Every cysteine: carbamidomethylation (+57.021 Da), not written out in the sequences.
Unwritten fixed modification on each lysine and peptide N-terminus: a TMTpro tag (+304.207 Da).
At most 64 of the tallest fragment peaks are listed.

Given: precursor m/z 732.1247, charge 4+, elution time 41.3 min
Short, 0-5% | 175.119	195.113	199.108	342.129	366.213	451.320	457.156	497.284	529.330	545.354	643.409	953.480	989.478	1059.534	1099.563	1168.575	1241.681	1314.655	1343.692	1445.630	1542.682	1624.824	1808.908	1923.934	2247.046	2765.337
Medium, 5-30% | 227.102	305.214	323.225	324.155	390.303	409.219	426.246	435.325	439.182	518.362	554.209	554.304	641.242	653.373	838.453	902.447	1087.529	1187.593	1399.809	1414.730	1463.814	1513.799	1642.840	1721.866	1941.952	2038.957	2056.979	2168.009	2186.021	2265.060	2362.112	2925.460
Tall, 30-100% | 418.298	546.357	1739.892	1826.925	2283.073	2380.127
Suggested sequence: LQPPEDDSPEVARPHN(deam)GQVGAPPGR
ID confidence: 99%
Modified residues: deamidation on N16 | Chemical formula: C119[13C]7H198N36[15N]2O42 | Calculated monoisotopic mass: 2924.4701 Da | Precursor error: -0.2 ppm | Backbone bonds with an ion: 20 of 24 | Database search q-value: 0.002 | Source protein: Protein phosphatase 1 regulatory subunit 16A (Ppp1r16a, A6HSC4) | Residues: 397-421 | Protein's organism: Rattus norvegicus | Neutral mass: 2924.470 Da
Interpreted peaks: y1 = 175.119, internal PP = 195.113, internal PE-CO = 199.108, internal PE = 227.102, tag ion = 305.214, internal PPE = 324.155, internal PED = 342.129, a1 = 390.303, y4-NH3 = 409.219, b1 = 418.298, y4 = 426.246, internal PPED = 439.182, internal PEDD = 457.156, y5 = 497.284, a2 = 518.362, b2-NH3 = 529.330, b2 = 546.357, internal PPEDD = 554.209, y6 = 554.304, internal PPEDDS = 641.242, b3 = 643.409, y7 = 653.373, y9 = 838.453, y10 = 953.480, b7 = 1099.563, b8-H2O = 1168.575, y12 = 1187.593, y13 = 1343.692, y14 = 1414.730, y15 = 1513.799, y16-H2O = 1624.824, y16 = 1642.840, b13-NH3 = 1721.866, y17 = 1739.892, y18-H2O = 1808.908, y18 = 1826.925, y19-H2O = 1923.934, y19 = 1941.952, y20-H2O = 2038.957, y20 = 2056.979, y21-H2O = 2168.009, y21 = 2186.021, y22-H2O = 2265.060, y22 = 2283.073, y23-H2O = 2362.112, y23 = 2380.127, precursor = 2925.460

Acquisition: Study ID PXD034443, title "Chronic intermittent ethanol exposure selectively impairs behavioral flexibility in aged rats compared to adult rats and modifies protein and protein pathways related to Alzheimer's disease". The sample under study is from Rattus norvegicus. The sample: material: hippocampus; time: aged (70 weeks old at start); tmt mix: ethanol gavage and water gavage rats; fraction: 11. For digestion, trypsin was used. Source instrument: Q Exactive HF.